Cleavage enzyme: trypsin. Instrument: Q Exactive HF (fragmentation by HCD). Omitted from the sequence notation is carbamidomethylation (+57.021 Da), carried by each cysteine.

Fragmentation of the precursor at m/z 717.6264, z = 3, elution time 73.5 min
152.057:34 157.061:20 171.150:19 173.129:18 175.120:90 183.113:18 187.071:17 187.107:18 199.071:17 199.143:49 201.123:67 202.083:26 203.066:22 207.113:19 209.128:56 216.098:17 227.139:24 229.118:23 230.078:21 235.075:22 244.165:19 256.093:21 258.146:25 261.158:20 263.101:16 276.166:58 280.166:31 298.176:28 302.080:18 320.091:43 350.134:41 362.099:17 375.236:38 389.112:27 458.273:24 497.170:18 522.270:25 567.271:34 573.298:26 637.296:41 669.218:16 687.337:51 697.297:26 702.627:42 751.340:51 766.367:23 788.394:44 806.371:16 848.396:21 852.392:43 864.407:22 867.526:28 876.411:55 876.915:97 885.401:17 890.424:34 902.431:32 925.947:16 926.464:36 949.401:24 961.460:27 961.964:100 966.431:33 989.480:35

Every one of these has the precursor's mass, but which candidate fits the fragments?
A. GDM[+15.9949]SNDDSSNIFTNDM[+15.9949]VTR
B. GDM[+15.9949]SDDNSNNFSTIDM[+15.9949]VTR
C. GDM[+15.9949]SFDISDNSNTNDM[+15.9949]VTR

C = GDM[+15.9949]SFDISDNSNTNDM[+15.9949]VTR.

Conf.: confident
Peak identities: y1 at 175.12; b3-64 at 256.09; y2 at 276.17; b3-18 at 302.08; b3 at 320.09; internal SFD at 350.13; y3 at 375.24; b4-18 at 389.11; y4-64 at 458.27; internal DM[+15.9949]SF at 497.17; y4 at 522.27; y5-64 at 573.30; y5 at 637.30; b6 at 669.22; y6-64 at 687.34; y6 at 751.34; y7-64 at 788.39; y7 at 852.39; y8-64 at 902.43; y8-17 at 949.40; y8 at 966.43